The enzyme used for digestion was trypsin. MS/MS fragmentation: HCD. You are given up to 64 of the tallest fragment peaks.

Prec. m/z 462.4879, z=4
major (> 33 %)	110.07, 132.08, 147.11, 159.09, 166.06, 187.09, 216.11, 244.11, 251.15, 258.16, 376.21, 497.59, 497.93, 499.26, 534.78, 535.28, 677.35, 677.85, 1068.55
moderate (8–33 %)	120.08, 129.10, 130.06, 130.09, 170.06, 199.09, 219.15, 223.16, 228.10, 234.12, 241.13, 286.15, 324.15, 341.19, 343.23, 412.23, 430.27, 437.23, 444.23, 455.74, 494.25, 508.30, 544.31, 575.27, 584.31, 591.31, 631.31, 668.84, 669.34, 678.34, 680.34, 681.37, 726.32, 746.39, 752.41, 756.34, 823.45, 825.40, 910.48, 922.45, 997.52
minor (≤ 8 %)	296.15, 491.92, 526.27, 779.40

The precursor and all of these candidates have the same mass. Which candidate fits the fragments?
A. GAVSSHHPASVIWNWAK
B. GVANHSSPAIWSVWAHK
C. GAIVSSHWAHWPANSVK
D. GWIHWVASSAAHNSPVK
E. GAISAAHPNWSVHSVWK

D = GWIHWVASSAAHNSPVK. Matched b and y ion counts: 1 for A, 1 for B, 1 for C, 23 for D and 1 for E.

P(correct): 0.99
Ions assigned: y(1) (147.11), y(3) (343.23), y(4) (430.27), y(5) (544.31), y(6) (681.37), y(6)++ (341.19), y(7) (752.41), y(8) (823.45), y(8)++ (412.23), y(9) (910.48), y(9)++ (455.74), y(10) (997.52), y(10)++ (499.26), y(11) (1068.55), y(11)++ (534.78), y(12)++ (584.31), y(13)++ (677.35), y(14)+++ (497.59), y(15)+++ (535.28), b(2) (244.11), b(4) (494.25), b(5) (680.34), b(6) (779.40), y(1)-H2O (129.10), y(1)-NH3 (130.09), y(11)-NH3++ (526.27), y(13)-NH3++ (668.84), a(2) (216.11), int IH-CO (223.16), int IH (251.15), int WV-CO (258.16), int WV (286.15), int HW-CO (296.15), int HW (324.15), int WIH (437.23), int WVAS (444.23), H immonium (110.07), W immonium (159.09), y(14)+++ iso1 (497.93), y(13)-NH3++ iso1 (669.34), y(13)++ iso1 (677.85)